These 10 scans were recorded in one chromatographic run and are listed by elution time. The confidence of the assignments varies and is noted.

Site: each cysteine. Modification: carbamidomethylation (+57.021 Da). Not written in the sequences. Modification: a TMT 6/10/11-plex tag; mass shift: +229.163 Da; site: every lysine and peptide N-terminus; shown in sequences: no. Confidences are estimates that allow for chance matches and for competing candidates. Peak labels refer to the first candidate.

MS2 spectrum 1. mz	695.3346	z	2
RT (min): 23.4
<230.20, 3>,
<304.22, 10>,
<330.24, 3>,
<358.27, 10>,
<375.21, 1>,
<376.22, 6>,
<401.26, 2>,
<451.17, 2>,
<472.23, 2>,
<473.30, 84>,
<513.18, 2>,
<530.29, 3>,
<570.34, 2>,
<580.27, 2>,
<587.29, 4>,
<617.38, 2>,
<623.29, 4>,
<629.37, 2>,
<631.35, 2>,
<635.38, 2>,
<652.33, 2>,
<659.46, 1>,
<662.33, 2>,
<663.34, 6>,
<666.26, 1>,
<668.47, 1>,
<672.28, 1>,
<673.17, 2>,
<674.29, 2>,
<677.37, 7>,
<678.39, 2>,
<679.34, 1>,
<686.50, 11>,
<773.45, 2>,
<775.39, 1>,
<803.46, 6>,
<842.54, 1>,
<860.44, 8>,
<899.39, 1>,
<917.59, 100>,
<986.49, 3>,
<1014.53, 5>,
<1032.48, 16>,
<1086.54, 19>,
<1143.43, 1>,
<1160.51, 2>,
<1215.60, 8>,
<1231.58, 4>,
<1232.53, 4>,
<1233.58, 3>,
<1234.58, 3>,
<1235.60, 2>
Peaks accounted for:
ion	m/z
y2 +ER	304.22
y5 +GPE	587.29
y6 +W	773.45
y8 +GS	917.59
y9 +N[+0.9840]	1032.48
b1 +Q	358.27
b2 +N[+0.9840]	473.30
b4 +GS	617.38
b5 +W	803.46
b8 +GPE	1086.54
b9 +E	1215.60
y9-18	1014.53
a1	330.24
y7 or b6	860.44
p-18(2+)	686.50
ID: QN[+0.9840]GSWGPEER
How sure: high
Molecular formula: C56[13C]4H89N16[15N]O21
Theoretical neutral mass: 1388.6523 Da
Precursor mass error: +1.7 ppm
Bond coverage: 6 of 9
From protein: Galectin-9 (LGALS9, O00182)
Organism: Homo sapiens
Measured neutral mass: 1388.655 Da

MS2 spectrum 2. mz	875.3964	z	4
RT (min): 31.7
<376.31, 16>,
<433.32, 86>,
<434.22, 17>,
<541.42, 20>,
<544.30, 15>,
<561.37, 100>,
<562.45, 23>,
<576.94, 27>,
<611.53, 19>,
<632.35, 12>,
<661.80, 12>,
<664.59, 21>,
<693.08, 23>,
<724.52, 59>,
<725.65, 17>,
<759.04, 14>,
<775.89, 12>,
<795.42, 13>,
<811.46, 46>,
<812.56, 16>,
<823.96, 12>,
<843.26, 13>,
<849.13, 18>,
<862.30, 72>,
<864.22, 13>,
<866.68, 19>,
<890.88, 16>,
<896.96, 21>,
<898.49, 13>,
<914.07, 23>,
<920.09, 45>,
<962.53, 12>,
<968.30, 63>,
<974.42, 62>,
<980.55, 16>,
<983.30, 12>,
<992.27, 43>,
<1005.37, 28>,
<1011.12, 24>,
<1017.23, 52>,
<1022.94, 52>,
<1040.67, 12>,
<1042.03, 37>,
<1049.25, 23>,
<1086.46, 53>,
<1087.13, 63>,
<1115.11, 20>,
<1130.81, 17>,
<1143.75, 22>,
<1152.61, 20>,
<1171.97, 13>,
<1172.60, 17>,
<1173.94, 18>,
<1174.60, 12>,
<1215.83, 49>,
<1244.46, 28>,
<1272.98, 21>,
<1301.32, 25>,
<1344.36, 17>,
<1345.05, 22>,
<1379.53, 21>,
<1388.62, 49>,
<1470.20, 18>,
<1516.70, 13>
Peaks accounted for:
ion	m/z
y1 +K	376.31
y2 +G	433.32
y3 +Q	561.37
y4 +Y	724.52
y5 +S	811.46
y6 +S	898.49
y13(2+)	664.59
y20(2+)	992.27
y20(3+)	661.80
y21(2+) +N	1049.25
y22(2+) +Y	1130.81
y23(2+) +S	1173.94
b5	632.35
b6 +Y	795.42
b11	1152.61
b14 +SYN	1516.70
b20(2+)	1005.37
b21(2+) +Y	1086.46
b22(2+) +G	1115.11
b23(2+) +G	1143.75
b24(2+) +G	1171.97
b25(2+) +S	1215.83
b26(2+) +G	1244.46
b27(2+) +G	1272.98
b28(2+) +G	1301.32
b29(2+) +S	1345.05
y3-17	544.30
y2 iso1	434.22
y3 iso1	562.45
y4 iso1	725.65
y5 iso1	812.56
ID: SGGNSYGS[+27.9949]GGASYNPGSHGGYGGGSGGGSSYQGK
How sure: medium
Other contenders: SGGNSYGSGGAS[+27.9949]YNPGSHGGYGGGSGGGSSYQGK (very low); SGGNS[+27.9949]YGSGGASYNPGSHGGYGGGSGGGSSYQGK (very low); S[+27.9949]GGNSYGSGGASYNPGSHGGYGGGSGGGSSYQGK (very low)
Localization is not certain.
From protein: Interleukin enhancer-binding factor 3 (ILF3, Q12906)
Organism: Homo sapiens
Measured neutral mass: 3497.556 Da

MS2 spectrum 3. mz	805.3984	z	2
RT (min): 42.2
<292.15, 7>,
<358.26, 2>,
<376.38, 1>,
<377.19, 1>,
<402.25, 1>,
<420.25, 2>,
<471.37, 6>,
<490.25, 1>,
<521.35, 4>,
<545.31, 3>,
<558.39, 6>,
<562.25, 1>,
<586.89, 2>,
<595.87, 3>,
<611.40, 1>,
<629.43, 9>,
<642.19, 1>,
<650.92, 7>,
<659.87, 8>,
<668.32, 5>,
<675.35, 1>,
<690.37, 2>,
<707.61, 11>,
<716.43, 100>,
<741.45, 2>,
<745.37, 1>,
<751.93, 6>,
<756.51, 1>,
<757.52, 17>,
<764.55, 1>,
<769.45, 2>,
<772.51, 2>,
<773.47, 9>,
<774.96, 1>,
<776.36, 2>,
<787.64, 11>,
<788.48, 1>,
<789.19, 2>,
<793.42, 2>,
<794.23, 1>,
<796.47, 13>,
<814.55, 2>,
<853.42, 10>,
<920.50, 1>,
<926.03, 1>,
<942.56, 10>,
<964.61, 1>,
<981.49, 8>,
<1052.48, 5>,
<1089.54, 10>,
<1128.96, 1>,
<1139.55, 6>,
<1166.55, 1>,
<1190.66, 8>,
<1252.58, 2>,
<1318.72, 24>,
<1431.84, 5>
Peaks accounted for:
ion	m/z
y2 +LC	292.15
y3 +Q	420.25
y4 +T	521.35
y5 +M[+15.9949]	668.32
y7 +GQ	853.42
y8 +Q	981.49
y9 +A	1052.48
y10 +S	1139.55
b2 +QL	471.37
b3 +S	558.39
b4 +A	629.43
b5 +Q	757.52
b6 +G	814.55
b7 +Q	942.56
b8 +M[+15.9949]	1089.54
b9 +T	1190.66
b10 +Q	1318.72
b11 +L	1431.84
ID: QLSAQGQM[+15.9949]TQLC
How sure: high
Molecular formula: C62[13C]4H113N18[15N]O23S2
Theoretical neutral mass: 1608.7803 Da
Precursor mass error: +1.2 ppm
Bond coverage: 10 of 11
From protein: COP9 signalosome complex subunit 3 (COPS3, Q9UNS2)
Organism: Homo sapiens
Measured neutral mass: 1608.782 Da

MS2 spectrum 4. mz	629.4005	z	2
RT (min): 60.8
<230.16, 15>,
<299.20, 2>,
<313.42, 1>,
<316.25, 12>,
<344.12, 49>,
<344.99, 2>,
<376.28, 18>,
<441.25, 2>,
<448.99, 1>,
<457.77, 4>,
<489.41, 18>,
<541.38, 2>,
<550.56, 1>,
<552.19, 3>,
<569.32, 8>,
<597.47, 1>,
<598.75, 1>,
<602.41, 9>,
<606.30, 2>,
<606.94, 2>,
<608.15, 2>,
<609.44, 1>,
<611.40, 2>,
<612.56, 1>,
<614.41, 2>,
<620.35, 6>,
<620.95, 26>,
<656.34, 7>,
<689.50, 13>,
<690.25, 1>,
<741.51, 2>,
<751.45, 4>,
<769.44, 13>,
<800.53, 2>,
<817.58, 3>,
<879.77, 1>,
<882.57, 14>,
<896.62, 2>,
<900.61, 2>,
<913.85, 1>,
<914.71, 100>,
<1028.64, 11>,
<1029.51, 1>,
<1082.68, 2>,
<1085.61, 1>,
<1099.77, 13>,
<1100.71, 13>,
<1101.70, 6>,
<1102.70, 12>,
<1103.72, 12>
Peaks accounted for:
ion	m/z
y1 +K	376.28
y2 +L	489.41
y3 +I	602.41
y4 +S	689.50
y5 +Q	817.58
y6 +P	914.71
y6(2+)	457.77
b1 +N	344.12
b3 +PQ	569.32
b4 +S	656.34
b5 +I	769.44
b6 +L	882.57
b3-17	552.19
b5-18	751.45
a1	316.25
a3	541.38
a5	741.51
p-18(2+)	620.35
ID: NPQSILK
How sure: high
Molecular formula: C51[13C]8H102N12[15N]2O15
Theoretical neutral mass: 1256.7858 Da
Precursor mass error: +0.5 ppm
Bond coverage: 6 of 6
From protein: Ubiquinol-cytochrome c reductase complex assembly factor 1 (UQCC1, Q9NVA1)
Organism: Homo sapiens
Measured neutral mass: 1256.786 Da

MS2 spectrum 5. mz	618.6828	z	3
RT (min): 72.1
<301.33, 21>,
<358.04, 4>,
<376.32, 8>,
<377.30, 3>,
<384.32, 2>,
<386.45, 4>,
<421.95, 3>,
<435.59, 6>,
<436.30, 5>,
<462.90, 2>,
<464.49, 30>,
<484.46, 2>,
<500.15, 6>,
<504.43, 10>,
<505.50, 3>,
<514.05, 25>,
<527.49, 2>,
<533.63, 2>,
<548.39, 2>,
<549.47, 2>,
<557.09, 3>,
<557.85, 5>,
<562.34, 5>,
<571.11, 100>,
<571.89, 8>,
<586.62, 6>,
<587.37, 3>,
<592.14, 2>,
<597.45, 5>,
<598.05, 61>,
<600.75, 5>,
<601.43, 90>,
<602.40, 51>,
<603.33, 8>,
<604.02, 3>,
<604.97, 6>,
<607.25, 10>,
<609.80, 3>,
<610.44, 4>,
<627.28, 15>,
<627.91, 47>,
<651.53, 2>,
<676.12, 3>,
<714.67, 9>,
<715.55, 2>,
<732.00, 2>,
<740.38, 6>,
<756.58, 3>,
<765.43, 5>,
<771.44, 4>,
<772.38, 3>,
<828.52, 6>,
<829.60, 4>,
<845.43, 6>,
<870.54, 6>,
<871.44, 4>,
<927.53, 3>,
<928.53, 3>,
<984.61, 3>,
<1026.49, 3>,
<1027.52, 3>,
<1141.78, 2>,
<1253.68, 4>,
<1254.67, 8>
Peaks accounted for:
ion	m/z
y1 +K	376.32
y2 +Q	504.43
y3 +P	601.43
y4 +L	714.67
y5 +N	828.52
y7 +GV	984.61
y10(2+) +SMV	651.53
b1 +A	301.33
b5	771.44
b6 +V	870.54
b7 +G	927.53
b8(2+) +V	514.05
b9(2+) +N	571.11
b10 +L	1253.68
b10(2+)	627.28
b11(2+) +P	676.12
y6(2+) or b7(2+)	464.49
y2 iso1	505.50
y4 iso1	715.55
y5 iso1	829.60
b6 iso1	871.44
ID: AHS[+27.9949]SMVGVNLPQK
How sure: low
Other contenders: AHSS[+27.9949]MVGVNLPQK (very low)
Localization is not certain.
From protein: Phosphoglycerate kinase 1 (PGK1, P00558)
Organism: Homo sapiens
Measured neutral mass: 1853.027 Da

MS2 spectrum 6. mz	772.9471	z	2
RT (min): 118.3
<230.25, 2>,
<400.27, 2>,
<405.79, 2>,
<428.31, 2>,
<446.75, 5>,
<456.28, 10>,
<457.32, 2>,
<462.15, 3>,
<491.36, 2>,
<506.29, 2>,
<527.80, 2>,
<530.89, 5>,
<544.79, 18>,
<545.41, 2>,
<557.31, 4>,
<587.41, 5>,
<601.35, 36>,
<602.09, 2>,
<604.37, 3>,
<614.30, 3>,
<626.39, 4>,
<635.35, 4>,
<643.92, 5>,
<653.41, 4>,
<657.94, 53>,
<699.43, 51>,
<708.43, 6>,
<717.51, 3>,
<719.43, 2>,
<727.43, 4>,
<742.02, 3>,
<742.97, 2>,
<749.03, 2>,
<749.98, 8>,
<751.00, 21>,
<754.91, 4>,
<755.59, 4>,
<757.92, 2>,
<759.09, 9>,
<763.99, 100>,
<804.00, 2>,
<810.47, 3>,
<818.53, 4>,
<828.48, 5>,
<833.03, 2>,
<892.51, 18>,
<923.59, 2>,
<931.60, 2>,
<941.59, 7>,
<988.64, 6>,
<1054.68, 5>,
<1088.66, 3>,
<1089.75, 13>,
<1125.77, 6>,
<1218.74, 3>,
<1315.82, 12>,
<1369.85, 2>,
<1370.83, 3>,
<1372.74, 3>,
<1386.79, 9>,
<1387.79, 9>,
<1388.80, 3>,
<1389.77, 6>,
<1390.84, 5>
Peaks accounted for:
ion	m/z
y5	491.36
y6 +L	604.37
y7 +L	717.51
y8 +T	818.53
y9 +L	931.60
y10 +G	988.64
y11 +T	1089.75
y12 +E	1218.74
b2 +PE	456.28
b3 +T	557.31
b4 +G	614.30
b5 +L	727.43
b6 +T	828.48
b7 +L	941.59
b8 +L	1054.68
b9 +A	1125.77
b12 +SAS	1370.83
y6-17	587.41
b6-18	810.47
b7-18	923.59
a2	428.31
a5	699.43
p-18(2+)	763.99
b2 iso1	457.32
ID: PETGLTLLASASR
How sure: high
Molecular formula: C64[13C]4H118N17[15N]O22
Theoretical neutral mass: 1543.8773 Da
Precursor mass error: +1.5 ppm
Bond coverage: 10 of 12
From protein: WD repeat-containing protein 62 (WDR62, O43379)
Organism: Homo sapiens
Measured neutral mass: 1543.880 Da

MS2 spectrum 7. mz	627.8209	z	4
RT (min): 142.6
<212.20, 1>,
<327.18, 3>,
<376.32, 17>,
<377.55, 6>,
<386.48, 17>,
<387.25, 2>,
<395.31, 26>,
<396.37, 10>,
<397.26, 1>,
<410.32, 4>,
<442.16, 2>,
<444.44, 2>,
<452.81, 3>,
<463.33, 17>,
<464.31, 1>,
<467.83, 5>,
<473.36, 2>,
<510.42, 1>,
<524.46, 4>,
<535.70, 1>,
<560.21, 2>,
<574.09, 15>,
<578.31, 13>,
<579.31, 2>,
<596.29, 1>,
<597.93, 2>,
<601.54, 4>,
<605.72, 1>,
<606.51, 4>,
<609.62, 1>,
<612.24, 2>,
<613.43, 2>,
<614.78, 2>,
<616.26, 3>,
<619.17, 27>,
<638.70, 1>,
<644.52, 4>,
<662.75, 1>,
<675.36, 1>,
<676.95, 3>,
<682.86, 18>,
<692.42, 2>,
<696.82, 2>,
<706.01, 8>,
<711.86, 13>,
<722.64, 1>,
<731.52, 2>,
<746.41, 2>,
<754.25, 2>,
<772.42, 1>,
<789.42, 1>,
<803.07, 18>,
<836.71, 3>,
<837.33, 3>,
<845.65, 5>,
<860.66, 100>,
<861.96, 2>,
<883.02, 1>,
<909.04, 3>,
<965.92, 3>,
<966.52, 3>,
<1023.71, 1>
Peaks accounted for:
ion	m/z
y1 +K	376.32
y2 +S	463.33
y3 +D	578.31
y4 +N	692.42
y5(2+) +P	395.31
y6(2+) +D	452.81
y12(2+)	845.65
b5(2+)	410.32
b6(2+) +D	467.83
b7(2+) +L	524.46
b11(2+)	803.07
b12(2+) +D	860.66
b12(3+)	574.09
b13(2+) +P	909.04
b14(2+) +N	965.92
b15(3+) +D	682.86
b16(3+) +S	711.86
y2 iso1	464.31
y3 iso1	579.31
ID: HLN[-17.0265]EIDLFHCIDPNDSK
How sure: medium
Measured neutral mass: 2507.254 Da

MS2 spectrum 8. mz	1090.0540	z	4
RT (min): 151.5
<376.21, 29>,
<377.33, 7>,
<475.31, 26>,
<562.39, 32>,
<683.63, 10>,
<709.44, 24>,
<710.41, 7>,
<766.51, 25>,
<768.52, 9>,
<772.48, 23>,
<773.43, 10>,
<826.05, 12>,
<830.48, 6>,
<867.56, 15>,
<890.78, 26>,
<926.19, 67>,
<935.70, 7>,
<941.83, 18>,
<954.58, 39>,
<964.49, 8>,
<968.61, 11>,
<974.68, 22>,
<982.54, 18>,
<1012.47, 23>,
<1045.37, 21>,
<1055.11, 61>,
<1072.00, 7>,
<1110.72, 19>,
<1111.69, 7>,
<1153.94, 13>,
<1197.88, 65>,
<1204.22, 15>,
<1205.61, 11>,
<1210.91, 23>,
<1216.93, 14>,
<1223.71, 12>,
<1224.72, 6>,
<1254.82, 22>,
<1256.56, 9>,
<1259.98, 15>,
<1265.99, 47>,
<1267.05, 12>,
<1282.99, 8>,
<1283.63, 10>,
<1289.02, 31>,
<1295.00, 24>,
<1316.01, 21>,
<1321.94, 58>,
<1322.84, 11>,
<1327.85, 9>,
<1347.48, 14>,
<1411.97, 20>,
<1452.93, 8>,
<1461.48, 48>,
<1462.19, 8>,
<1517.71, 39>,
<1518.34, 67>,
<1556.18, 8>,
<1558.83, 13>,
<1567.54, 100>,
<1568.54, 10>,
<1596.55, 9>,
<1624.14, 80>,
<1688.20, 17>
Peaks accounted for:
ion	m/z
y1 +K	376.21
y2 +V	475.31
y3 +S	562.39
y4 +F	709.44
y5 +G	766.51
y6 +T	867.56
y7 +D	982.54
y8 +Q	1110.72
y9 +I	1223.71
y23(2+)	1289.02
b6	772.48
b11(2+)	683.63
b13(2+) +GL	768.52
b14(2+) +D	826.05
b15(2+) +E	890.78
b16(2+) +A	926.19
b17(2+) +G	954.58
b21(2+)	1153.94
b22(2+) +T	1204.22
b23(2+) +T	1254.82
b24(2+) +G	1282.99
b25(2+) +Q	1347.48
b26(2+) +E	1411.97
b27(2+) +V	1461.48
b28(2+) +I	1517.71
b29(2+) +V	1567.54
b30(2+) +I	1624.14
b31(2+) +Q	1688.20
y7-18	964.49
y9-18	1205.61
y1 iso1	377.33
y4 iso1	710.41
b6 iso1	773.43
y8 iso1	1111.69
y9 iso1	1224.72
ID: EAAAAEPPRENGLDEAGPGDETTGQEVIVIQDTGFSVK as its M+1 isotope
How sure: medium
Other contenders: EAAAAEPPREN[+0.9840]GLDEAGPGDETTGQEVIVIQDTGFSVK (very low)
The extra dalton could be deamidation or an isotope peak.
From protein: Clustered mitochondria protein homolog (CLUH, O75153)
Organism: Homo sapiens
Measured neutral mass: 4356.187 Da (M+1 peak)

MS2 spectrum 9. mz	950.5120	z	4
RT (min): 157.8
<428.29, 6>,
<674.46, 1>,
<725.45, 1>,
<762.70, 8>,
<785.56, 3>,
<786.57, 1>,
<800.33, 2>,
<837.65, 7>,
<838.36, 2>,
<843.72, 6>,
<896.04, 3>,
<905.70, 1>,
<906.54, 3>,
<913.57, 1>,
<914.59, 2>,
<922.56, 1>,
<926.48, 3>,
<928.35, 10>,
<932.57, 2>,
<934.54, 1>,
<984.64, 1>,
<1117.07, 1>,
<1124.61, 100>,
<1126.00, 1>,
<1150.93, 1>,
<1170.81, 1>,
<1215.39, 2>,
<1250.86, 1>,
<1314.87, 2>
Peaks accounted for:
ion	m/z
y4	428.29
y5 +K	785.56
y6 +Q	913.57
y7 +A	984.64
y14(2+)	896.04
b4	674.46
b10(2+)	762.70
b17(2+)	1215.39
b19(2+) +AQ	1314.87
b24(3+)	1124.61
y5 iso1	786.57
ID: TVMIPGPQLKPEEEYEEAQGEAQKPQLA as its M+1 isotope
How sure: fairly high
Molecular formula: C160[13C]12H276N37[15N]3O53S
Theoretical neutral mass: 3797.0166 Da
Bond coverage: 9 of 27
From protein: Large ribosomal subunit protein mL45 (MRPL45, Q9BRJ2)
Organism: Homo sapiens
Measured neutral mass: 3798.019 Da (M+1 peak)

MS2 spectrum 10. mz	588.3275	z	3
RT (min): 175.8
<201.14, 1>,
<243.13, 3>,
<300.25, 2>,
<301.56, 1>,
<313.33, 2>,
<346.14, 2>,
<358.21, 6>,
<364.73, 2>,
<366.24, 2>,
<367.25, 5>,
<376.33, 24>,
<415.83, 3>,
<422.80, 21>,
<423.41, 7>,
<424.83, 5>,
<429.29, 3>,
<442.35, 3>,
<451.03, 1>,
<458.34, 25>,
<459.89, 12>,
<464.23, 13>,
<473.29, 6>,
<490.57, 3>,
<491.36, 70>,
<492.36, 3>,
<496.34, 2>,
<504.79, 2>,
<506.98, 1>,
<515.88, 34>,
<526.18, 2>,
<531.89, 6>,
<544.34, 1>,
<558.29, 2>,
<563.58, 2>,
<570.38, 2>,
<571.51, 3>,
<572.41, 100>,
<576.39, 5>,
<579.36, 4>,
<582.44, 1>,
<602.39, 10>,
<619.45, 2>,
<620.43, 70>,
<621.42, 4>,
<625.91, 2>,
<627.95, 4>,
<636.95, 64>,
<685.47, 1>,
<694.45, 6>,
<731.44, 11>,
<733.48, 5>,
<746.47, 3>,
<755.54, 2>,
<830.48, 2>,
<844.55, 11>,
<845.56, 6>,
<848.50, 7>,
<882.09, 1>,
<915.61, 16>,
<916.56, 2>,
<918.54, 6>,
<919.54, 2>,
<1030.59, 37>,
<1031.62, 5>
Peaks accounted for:
ion	m/z
y1 +K	376.33
y2 +D	491.36
y3 +Q[+0.9840]	620.43
y4 +L	733.48
y4(2+)	367.25
y5 +D	848.50
y5(2+)	424.83
b2 +VL	442.35
b3 +C	602.39
b4 +E	731.44
b5 +L	844.55
b5(2+)	422.80
b6 +A	915.61
b6(2+)	458.34
b7 +D	1030.59
b7(2+)	515.88
b8(2+) +L	572.41
b9(2+) +Q[+0.9840]	636.95
b10(2+) +D	694.45
y2-18	473.29
y5-18	830.48
b9-18(2+)	627.95
y2 iso1	492.36
y3 iso1	621.42
b5 iso1	845.56
b6 iso1	916.56
b7 iso1	1031.62
ID: VLCELADLQ[+0.9840]DK
How sure: high
Molecular formula: C71[13C]8H133N15[15N]2O25S
Theoretical neutral mass: 1761.9588 Da
Precursor mass error: +1.0 ppm
Bond coverage: 9 of 10
From protein: T-complex protein 1 subunit alpha (TCP1, P17987)
Organism: Homo sapiens
Measured neutral mass: 1761.961 Da

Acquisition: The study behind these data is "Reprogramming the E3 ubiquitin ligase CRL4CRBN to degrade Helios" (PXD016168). The biological source of the sample is Homo sapiens. Experimental condition: run type: fraction series; strain: Jurkat; material: cells; health: T-cell acute lymphoblastic leukemia cell line; time: 4 hours; tmt channels: vehicle (DMSO) x3, ALV1 1 µM, ALV2 1 µM; fraction: 8. Digested with trypsin. Measured on Orbitrap Fusion Lumos (CID). Fragment m/z values are accurate only to about 0.5.